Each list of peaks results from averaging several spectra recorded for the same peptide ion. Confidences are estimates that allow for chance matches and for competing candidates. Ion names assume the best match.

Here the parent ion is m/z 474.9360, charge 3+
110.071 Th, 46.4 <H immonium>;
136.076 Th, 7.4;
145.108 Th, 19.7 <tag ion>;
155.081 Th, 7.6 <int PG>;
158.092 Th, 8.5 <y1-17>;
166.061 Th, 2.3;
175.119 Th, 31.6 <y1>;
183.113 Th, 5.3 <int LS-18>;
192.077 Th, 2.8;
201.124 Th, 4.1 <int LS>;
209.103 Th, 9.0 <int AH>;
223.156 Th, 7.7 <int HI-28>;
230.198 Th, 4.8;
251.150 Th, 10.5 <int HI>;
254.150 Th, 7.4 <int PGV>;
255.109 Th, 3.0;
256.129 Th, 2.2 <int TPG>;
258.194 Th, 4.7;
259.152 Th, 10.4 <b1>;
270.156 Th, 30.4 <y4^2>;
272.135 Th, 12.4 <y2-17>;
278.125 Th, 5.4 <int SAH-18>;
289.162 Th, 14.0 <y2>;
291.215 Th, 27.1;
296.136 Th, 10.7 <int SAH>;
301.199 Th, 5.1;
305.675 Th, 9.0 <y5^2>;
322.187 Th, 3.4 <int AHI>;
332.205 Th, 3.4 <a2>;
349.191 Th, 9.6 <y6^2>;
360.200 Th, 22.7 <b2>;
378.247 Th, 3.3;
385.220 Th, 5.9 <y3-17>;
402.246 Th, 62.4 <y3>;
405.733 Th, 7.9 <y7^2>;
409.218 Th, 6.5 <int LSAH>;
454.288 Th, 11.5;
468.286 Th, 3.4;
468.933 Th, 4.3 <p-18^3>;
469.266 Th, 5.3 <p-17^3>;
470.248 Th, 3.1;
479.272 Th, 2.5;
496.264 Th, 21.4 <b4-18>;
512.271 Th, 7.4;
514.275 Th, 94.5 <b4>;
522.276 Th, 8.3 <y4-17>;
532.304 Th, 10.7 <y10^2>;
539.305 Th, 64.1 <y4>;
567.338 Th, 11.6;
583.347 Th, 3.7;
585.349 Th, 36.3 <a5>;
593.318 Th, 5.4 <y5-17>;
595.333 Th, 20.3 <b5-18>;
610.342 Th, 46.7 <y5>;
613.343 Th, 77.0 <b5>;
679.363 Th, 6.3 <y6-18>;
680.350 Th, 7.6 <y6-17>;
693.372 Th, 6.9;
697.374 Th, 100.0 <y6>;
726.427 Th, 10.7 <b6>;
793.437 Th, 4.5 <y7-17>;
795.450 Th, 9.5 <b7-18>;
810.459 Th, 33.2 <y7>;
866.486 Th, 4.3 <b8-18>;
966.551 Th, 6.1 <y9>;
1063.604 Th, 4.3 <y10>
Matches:
1) [+144.1021]-NTPGVLSAHINR (0.99)
Mods: an iTRAQ 4-plex tag on the N-terminus
Molecular formula: C58[13C]3H103N20[15N]O18
Protein's organism: Plasmodium falciparum
Order taken from the database: none

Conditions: Organism(s): Plasmodium falciparum. MS/MS fragmentation: HCD.